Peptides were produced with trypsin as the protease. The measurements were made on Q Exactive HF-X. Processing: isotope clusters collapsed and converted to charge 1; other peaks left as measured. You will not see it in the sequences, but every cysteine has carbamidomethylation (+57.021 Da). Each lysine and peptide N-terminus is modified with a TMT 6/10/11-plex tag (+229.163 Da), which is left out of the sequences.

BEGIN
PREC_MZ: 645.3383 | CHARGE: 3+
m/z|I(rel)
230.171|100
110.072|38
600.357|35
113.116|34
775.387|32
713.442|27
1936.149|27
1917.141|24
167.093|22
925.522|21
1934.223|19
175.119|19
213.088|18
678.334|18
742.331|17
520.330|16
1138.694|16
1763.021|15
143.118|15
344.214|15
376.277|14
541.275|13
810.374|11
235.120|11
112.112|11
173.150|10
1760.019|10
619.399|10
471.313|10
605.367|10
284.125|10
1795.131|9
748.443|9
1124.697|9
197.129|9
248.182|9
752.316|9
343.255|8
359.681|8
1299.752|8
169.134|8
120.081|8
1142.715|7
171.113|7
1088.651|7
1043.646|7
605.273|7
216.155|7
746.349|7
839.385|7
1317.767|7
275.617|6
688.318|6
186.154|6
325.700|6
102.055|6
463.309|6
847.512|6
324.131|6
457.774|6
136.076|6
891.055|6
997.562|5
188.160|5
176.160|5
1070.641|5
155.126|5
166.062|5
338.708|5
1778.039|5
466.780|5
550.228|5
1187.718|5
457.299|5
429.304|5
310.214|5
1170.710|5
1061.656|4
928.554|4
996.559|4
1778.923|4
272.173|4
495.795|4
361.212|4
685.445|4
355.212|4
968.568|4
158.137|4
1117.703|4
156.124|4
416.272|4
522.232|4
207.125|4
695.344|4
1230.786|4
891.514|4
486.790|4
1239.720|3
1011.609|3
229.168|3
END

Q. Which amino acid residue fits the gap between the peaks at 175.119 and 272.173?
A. Measured gap 97.054 versus residue mass 97.053: a match to proline (P).

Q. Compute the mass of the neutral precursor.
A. Taking the proton mass 1.00728 off the m/z and then multiplying by 3 gives 1932.993 Da.

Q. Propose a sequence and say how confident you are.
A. LQELPDAVPHGEM[Oxidation]PR
How sure: near certain

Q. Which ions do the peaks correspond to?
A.
* 175.119 = y1
* 272.173 = y2
* 605.273 = y5
* 742.331 = y6
* 839.385 = y7
* 343.255 = b1
* 471.313 = b2
* 600.357 = b3
* 713.442 = b4
* 925.522 = b6
* 996.559 = b7
* 355.212 = y3-CH4SO
* 541.275 = y5-CH4SO
* 678.334 = y6-CH4SO
* 775.387 = y7-CH4SO
* 685.445 = a4
* 968.568 = a7
* 102.055 = imm(E)
* 110.072 = imm(H)
* 230.171 = tag ion

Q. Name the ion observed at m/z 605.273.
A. At m/z 605.273: y5, corresponding to the last 5 residues (GEMPR), charge 1+.